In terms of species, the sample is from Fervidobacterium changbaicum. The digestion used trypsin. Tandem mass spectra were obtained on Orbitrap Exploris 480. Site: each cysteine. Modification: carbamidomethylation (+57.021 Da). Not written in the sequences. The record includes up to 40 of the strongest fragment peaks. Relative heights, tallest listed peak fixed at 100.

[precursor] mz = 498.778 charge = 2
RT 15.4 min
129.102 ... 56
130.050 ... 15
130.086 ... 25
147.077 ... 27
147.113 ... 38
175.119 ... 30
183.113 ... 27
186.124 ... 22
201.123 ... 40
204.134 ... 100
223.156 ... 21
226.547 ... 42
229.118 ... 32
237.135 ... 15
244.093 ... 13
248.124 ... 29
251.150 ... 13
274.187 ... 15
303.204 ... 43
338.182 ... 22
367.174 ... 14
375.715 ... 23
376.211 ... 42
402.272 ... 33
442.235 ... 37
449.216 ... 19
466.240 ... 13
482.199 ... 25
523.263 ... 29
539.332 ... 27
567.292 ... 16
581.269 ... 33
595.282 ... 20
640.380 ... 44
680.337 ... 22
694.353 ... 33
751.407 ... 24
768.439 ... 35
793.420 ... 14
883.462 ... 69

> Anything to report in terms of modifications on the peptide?
No, there is none to report.

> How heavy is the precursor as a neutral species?
Using (m/z − 1.00728) × 2, the mass is 995.541 Da.

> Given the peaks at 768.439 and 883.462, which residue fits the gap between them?
Between the peaks lies a gap of 115.023, matching aspartate (D), for which the residue mass is 115.027.

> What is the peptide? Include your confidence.
LDQTHVVGK [99%]

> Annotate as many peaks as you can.
147.113 y1, 204.134 y2, 303.204 y3, 402.272 y4, 539.332 y5, 640.380 y6, 768.439 y7, 883.462 y8, 442.235 y8++, 229.118 b2, 595.282 b5, 694.353 b6, 793.420 b7, 129.102 y1-H2O, 130.086 y1-NH3, 186.124 y2-H2O, 751.407 y7-NH3, 375.715 y7-H2O++, 376.211 y7-NH3++, 201.123 a2, 567.292 a5, 237.135 int HV, 244.093 int DQ, 338.182 int THV, 367.174 int QTH, 466.240 int QTHV, 482.199 int DQTH

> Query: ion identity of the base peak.
m/z 204.134 is due to y2, that is, the last 2 residues (GK), charge 1+.